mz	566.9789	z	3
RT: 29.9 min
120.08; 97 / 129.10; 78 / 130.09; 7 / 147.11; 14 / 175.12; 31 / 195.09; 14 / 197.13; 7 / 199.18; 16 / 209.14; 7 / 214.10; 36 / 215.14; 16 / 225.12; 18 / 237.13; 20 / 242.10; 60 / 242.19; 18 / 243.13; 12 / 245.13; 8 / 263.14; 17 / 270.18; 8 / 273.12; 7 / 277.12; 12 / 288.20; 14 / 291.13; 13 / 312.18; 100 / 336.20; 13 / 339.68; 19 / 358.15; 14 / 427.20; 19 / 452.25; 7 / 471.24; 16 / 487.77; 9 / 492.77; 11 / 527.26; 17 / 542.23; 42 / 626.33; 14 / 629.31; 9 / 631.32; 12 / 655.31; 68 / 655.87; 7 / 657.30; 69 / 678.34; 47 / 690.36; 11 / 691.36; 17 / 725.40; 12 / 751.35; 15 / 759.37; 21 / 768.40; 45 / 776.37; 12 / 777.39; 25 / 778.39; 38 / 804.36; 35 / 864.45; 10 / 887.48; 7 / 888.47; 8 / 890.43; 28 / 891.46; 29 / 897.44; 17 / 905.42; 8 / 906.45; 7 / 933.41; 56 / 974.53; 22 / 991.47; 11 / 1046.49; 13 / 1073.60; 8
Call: (+42.01)-TFVHVVPAKPEGTFK (0.85)
Monoisotopic mass: 1697.9141 Da
Error: +0.5 ppm
Backbone bonds with an ion: 7 of 14
Protein: Large ribosomal subunit protein bL27m (MRPL27, Q9P0M9)
Neutral mass: 1697.915 Da
Fragment assignments:
| m/z | ion |
|---|---|
| 120.08 | imm F |
| 129.10 | y1-H2O |
| 130.09 | y1-NH3 |
| 147.11 | y1 |
| 263.14 | a2 |
| 273.12 | b2-H2O |
| 291.13 | b2 |
| 336.20 | int VHV |
| 339.68 | y6++ |
| 452.25 | y4 |
| 487.77 | y9++ |
| 527.26 | b4 |
| 626.33 | b5 |
| 678.34 | y6 |
| 725.40 | b6 |
| 768.40 | b14-NH3++ |
| 974.53 | y9 |
| 1073.60 | y10 |

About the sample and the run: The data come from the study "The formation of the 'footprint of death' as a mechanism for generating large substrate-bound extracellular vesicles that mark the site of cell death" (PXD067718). Sample source (organism): Homo sapiens. Experimental condition: strain: A431; treatment: BH3-mimetic cocktail (ABT-737 plus S63845); dose: 2.5 µM ABT-737, 0.5 µM S63845. The proteins were cleaved with trypsin. Mass spectrometer: Orbitrap Eclipse. Fragmentation method: HCD.